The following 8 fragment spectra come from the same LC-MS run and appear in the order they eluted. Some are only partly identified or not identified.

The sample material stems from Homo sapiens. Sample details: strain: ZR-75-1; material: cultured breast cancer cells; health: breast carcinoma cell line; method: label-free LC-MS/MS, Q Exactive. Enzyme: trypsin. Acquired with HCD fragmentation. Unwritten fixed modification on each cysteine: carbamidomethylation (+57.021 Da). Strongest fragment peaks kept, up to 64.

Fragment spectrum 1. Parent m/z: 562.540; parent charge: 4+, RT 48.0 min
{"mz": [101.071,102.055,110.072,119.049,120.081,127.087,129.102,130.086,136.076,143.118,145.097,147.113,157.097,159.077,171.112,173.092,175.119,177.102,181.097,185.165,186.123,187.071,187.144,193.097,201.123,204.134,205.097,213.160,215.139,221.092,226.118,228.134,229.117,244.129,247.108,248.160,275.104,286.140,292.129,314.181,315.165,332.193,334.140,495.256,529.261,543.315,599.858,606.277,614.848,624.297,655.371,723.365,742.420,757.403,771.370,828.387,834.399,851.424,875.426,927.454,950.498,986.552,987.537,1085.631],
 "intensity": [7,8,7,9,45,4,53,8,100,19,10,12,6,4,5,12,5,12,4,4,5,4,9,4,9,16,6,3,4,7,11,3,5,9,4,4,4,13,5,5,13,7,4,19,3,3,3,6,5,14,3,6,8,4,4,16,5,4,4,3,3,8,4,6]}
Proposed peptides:
1. YGIDKDKVDKSAVGFEYQGK, 0.90
Fragment annotation:
immonium Q	101.071
immonium E	102.055
immonium F	120.081
y1-H2O	129.102
y1-NH3	130.086
immonium Y	136.076
int GI-CO	143.118
y1	147.113
int VG	157.097
int SA	159.077
int GI	171.112
int GF-CO	177.102
y2-H2O	186.123
a2	193.097
int ID-CO	201.123
y2	204.134
int GF	205.097
b2	221.092
int AVG	228.134
int ID	229.117
int DK	244.129
int GID	286.140
int YQ	292.129
y3-H2O	314.181
y3-NH3	315.165
y3	332.193
int GFE	334.140
y4	495.256
y5	624.297
y6	771.370
y7	828.387
y8	927.454

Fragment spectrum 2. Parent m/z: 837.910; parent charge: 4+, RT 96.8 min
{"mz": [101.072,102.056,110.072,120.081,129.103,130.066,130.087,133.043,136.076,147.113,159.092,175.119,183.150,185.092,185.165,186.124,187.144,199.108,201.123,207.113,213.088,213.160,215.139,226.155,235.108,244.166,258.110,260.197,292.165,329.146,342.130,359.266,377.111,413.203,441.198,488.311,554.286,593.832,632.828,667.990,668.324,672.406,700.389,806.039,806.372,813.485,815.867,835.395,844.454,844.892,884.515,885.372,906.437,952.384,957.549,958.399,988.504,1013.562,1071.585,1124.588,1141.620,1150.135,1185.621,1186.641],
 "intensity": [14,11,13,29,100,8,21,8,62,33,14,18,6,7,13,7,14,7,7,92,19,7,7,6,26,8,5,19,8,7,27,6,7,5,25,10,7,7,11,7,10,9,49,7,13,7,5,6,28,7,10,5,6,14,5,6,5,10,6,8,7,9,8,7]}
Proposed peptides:
1. SFEGKTDRTEEWYGTQYKQEAIPDEVIK isolated at M+1, 0.90
Fragment annotation:
immonium Q	101.072
immonium E	102.056
immonium F	120.081
y1-H2O	129.103
y1-NH3	130.087
immonium Y	136.076
y1	147.113
immonium W	159.092
int PD-CO	185.092
int VI-CO	185.165
int GK	186.124
a2	207.113
int PD	213.088
int VI	213.160
b2	235.108
int QE	258.110
y2	260.197
int YK	292.165
int QEA	329.146
int PDE	342.130
y3	359.266
int PDEV	441.198
y4	488.311
int PDEVI	554.286
y6	700.389
b13-H2O 2+	806.372
y7	813.485
y8	884.515
y9	1013.562
y10-NH3	1124.588
y10	1141.620

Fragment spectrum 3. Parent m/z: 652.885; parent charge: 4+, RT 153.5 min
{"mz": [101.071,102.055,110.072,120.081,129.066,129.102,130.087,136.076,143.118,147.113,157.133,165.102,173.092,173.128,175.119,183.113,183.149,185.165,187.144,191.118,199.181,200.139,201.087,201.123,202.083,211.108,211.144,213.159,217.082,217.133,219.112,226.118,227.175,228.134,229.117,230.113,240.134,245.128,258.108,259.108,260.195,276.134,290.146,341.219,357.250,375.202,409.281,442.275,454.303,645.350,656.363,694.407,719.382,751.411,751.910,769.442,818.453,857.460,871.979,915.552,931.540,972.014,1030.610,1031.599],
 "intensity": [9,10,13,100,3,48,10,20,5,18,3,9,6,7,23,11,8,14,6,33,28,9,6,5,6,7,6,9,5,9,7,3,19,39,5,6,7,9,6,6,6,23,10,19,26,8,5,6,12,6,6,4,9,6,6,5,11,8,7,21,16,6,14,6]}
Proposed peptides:
1. LNIIIVAEGAIDTQNKPITSEKIK, 0.90
Fragment annotation:
immonium Q	101.071
immonium E	102.055
y1-H2O	129.102
y1-NH3	130.087
y1	147.113
a2	200.139
b2-NH3	211.108
b2	228.134
int AEG	258.108
y2	260.195
b3	341.219
b4	454.303
int PITSEK	656.363
y13 2+	751.411
y13 2+ iso1	751.910
y16 2+	871.979
y8	915.552
y18 2+	972.014

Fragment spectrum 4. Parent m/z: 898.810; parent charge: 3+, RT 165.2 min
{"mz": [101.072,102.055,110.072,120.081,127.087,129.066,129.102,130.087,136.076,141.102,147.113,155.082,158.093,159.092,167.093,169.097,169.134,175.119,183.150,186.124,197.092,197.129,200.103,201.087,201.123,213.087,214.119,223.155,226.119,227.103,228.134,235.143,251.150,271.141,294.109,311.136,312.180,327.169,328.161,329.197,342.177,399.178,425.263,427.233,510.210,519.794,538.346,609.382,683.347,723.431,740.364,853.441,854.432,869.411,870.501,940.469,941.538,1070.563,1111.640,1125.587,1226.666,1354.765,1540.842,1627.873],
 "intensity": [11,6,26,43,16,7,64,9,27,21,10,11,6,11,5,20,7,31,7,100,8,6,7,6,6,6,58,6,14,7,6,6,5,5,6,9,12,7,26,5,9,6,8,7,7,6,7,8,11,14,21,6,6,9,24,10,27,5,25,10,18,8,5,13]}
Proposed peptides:
1. NVNVQNFHISWKDGLAFNALIHR isolated at M+1, 0.80
2. NVNVQN(deam)FHISWKDGLAFNALIHR, 0.05
Either deamidation, or the instrument picked a heavier isotope.
Fragment annotation (first sequence):
immonium Q	101.072
immonium H	110.072
immonium F	120.081
y1-NH3	158.093
immonium W	159.092
y1	175.119
a2	186.124
b2-NH3	197.092
int IS	201.123
b2	214.119
int HI-CO	223.155
int VQ	228.134
int HI	251.150
b3-NH3	311.136
y2	312.180
b3	328.161
int NVQ	342.177
int NFH	399.178
y3	425.263
b4	427.233
y4	538.346
y5	609.382
y6	723.431
y7	870.501
y8	941.538
y10	1111.640
y19-NH3 2+	1125.587
y11	1226.666
y12	1354.765
y13	1540.842
y14	1627.873

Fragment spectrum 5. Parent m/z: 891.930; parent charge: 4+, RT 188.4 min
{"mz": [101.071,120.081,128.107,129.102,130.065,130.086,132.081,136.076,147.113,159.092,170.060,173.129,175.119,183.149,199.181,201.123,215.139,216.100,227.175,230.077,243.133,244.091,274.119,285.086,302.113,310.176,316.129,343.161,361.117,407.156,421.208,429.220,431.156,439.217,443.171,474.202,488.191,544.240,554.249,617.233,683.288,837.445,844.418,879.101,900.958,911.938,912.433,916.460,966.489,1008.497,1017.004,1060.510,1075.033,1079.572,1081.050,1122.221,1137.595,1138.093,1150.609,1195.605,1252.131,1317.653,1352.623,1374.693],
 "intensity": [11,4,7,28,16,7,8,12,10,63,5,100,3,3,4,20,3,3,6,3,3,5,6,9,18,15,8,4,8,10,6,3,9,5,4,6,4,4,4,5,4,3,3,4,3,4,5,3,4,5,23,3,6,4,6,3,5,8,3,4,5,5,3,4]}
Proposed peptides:
1. TVWDWELMNDIKPIWQRPSKEVEEDEYK isolated at M+1, 0.60
2. TVWDWELMN(deam)DIKPIWQRPSKEVEEDEYK, 0.30
Either deamidation, or the instrument picked a heavier isotope.
Fragment annotation (first sequence):
immonium Q	101.071
y1-H2O	129.102
y1-NH3	130.086
immonium Y	136.076
y1	147.113
immonium W	159.092
a2	173.129
b2	201.123
int EL-CO	215.139
int ND	230.077
int EL	243.133
int WD-CO	274.119
int WD	302.113
y2	310.176
int WE	316.129
int NDI	343.161
int MND	361.117
y3-H2O	421.208
int DWE	431.156
y3	439.217
int LMND	474.202
int WDW	488.191
int DWEL	544.240
y4	554.249
int WDWE	617.233
y5	683.288
y14 2+	911.938
b7-H2O	912.433
y22 3+	916.460
y16-NH3 2+	1008.497
y16 2+	1017.004
y17 2+	1081.050
y18 2+	1137.595
y18 2+ iso1	1138.093
y20 2+	1252.131
y21 2+	1317.653
y11	1352.623

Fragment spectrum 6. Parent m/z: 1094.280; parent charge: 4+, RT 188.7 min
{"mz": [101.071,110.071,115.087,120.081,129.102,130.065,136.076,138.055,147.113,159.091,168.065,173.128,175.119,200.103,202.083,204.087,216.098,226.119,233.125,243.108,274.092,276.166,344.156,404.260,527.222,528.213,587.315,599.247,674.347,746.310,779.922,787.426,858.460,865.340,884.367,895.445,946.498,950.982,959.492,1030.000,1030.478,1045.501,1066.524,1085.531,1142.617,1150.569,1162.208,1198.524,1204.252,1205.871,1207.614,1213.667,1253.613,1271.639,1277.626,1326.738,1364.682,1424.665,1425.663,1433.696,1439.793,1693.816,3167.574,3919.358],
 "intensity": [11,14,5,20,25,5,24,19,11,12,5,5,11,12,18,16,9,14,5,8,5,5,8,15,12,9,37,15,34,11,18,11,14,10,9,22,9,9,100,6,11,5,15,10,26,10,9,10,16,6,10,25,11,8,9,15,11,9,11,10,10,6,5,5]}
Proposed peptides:
1. SNTGGQAFPQCVFDHWQ(deam)ILPGDPFDNSSRPSQVVAETRK, 0.70
2. SNTGGQAFPQCVFDHWQILPGDPFDNSSRPSQVVAETRK isolated at M+1, 0.20
Fragment annotation (first sequence):
immonium Q	101.071
immonium H	110.071
immonium F	120.081
y1-H2O	129.102
y1	147.113
immonium W	159.091
int QA	200.103
b2	202.083
int NT	216.098
int PQ	226.119
int GGQ	243.108
int TGGQ	344.156
y3	404.260
b6-H2O	527.222
b6-NH3	528.213
y5-NH3	587.315
b7-NH3	599.247
b8-NH3	746.310
y14 2+	779.922
y17-NH3 2+	950.982
y17 2+	959.492
y19 2+	1045.501
y20-NH3 2+	1085.531
y21 2+	1150.569
y32 3+	1253.613
y23 2+	1271.639
y24 2+	1364.682
y29 2+	1693.816

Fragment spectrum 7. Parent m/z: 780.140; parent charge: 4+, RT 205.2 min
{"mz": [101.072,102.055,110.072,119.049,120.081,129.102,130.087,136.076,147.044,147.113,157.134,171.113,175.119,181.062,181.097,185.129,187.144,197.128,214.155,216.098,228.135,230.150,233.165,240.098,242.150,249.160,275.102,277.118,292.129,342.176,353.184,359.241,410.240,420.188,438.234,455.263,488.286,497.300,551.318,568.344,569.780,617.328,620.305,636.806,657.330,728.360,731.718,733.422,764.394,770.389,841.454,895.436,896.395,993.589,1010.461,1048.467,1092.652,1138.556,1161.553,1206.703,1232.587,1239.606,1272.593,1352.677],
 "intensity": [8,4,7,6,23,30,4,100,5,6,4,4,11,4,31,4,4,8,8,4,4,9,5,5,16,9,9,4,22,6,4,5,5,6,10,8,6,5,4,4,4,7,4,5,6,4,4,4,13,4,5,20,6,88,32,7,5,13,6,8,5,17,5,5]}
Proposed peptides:
1. YQQLFEDIRGQSDIAITKDMFEEALR isolated at M+1, 0.90
Fragment annotation:
immonium Q	101.072
immonium E	102.055
immonium F	120.081
immonium Y	136.076
int IA-CO	157.134
y1	175.119
int IA	185.129
int QL-CO	214.155
int QS	216.098
int TK	230.150
int QL	242.150
b2-NH3	275.102
int FE	277.118
b2	292.129
y3	359.241
b3	420.188
y4	488.286
y9 2+	569.780
y5	617.328
y10 2+	620.305
y19 3+	731.718
y6	764.394
y7	895.436
y8	1010.461
y9	1138.556
y10	1239.606
y11	1352.677

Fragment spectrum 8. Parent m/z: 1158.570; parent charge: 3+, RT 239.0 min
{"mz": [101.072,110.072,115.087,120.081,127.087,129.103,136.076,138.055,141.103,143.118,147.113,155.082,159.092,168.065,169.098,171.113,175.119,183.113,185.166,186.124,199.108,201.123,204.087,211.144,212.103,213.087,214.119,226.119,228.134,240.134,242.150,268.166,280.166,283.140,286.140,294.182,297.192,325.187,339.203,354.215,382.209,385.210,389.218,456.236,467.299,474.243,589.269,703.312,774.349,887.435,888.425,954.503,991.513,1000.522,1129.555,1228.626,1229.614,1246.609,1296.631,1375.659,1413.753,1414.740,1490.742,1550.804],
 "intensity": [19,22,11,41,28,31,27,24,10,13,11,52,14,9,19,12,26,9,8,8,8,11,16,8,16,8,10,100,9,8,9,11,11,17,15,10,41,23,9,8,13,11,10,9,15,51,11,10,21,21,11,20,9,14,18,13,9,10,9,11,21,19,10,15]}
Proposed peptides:
1. GPAVGIDLGTTYSCVGVFQHGKVEIIANDQGNR isolated at M+1, 0.90
Fragment annotation:
immonium Q	101.072
immonium H	110.072
immonium F	120.081
a2	127.087
immonium Y	136.076
int PA-CO	141.103
int AV-CO	143.118
b2	155.082
int PA	169.098
int AV	171.113
y1	175.119
int GK	186.124
b3	226.119
int AVG	228.134
int PAV	268.166
int GID	286.140
a4	297.192
b4	325.187
a5	354.215
b5	382.209
int VGID	385.210
y4	474.243
y5	589.269
y6	703.312
y7	774.349
y8	887.435
y18 2+	991.513
y9	1000.522
y10	1129.555
y11	1228.626
y23 2+	1296.631
y25 2+	1375.659
y13	1413.753
y14	1550.804